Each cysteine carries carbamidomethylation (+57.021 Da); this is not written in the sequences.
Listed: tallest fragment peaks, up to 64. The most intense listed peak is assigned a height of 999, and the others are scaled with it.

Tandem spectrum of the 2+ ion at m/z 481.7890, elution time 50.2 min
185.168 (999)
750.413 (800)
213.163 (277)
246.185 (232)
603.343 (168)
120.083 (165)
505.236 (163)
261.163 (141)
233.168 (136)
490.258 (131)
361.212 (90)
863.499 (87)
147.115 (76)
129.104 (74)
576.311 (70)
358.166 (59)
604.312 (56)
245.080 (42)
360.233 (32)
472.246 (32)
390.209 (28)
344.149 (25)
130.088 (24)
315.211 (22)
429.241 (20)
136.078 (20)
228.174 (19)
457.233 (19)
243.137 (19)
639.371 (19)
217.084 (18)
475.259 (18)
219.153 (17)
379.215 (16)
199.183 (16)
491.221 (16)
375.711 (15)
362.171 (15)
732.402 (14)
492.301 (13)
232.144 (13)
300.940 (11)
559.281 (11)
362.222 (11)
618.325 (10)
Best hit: VIFLEDVK - 99%
Modified residues: none | Elemental formula: C46H75N9O13 | Precursor mass error: +15.6 ppm | Share of listed intensity explained: 91% | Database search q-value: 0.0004 | Observed mass: 961.563 Da | Order not shown by the fragments: none
Marked peaks:
185.168 (999) (a2)
750.413 (800) (y6)
213.163 (277) (b2)
246.185 (232) (y2)
603.343 (168) (y5)
120.083 (165) (immonium F)
505.236 (163) (int(FLED))
261.163 (141) (int(IF))
233.168 (136) (int(IF-CO))
490.258 (131) (y4)
361.212 (90) (y3)
863.499 (87) (y7)
147.115 (76) (y1)
129.104 (74) (y1-H2O)
576.311 (70) (none)
358.166 (59) (int(LED))
604.312 (56) (none)
245.080 (42) (int(ED))
360.233 (32) (b3)
472.246 (32) (y4-H2O)
390.209 (28) (int(FLE))
344.149 (25) (int(EDV))
130.088 (24) (y1-NH3)
315.211 (22) (none)
429.241 (20) (none)
136.078 (20) (none)
228.174 (19) (y2-H2O)
457.233 (19) (int(LEDV))
243.137 (19) (int(LE))
639.371 (19) (none)
217.084 (18) (int(ED-CO))
475.259 (18) (none)
219.153 (17) (none)
379.215 (16) (none)
199.183 (16) (none)
491.221 (16) (none)
375.711 (15) (y6++)
362.171 (15) (none)
732.402 (14) (y6-H2O)
492.301 (13) (none)
232.144 (13) (none)
300.940 (11) (none)
559.281 (11) (none)
362.222 (11) (none)
618.325 (10) (none)

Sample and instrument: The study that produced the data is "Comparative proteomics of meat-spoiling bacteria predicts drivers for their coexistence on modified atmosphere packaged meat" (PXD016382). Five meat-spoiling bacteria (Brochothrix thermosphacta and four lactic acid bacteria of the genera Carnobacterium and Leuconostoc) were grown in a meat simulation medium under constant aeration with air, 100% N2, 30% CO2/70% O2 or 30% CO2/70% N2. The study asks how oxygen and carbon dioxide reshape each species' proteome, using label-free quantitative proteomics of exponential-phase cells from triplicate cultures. For digestion, trypsin was used. Instrument: Q Exactive HF-X, HCD.